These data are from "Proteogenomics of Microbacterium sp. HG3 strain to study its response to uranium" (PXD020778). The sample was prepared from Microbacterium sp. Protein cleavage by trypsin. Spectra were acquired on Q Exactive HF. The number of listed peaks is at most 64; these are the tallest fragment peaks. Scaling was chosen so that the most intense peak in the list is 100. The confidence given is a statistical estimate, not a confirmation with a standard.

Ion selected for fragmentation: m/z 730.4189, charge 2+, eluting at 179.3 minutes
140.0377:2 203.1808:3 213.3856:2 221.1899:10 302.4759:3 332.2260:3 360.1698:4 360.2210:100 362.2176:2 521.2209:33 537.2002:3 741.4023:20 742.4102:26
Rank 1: unidentified
Measured neutral mass: 1458.823 Da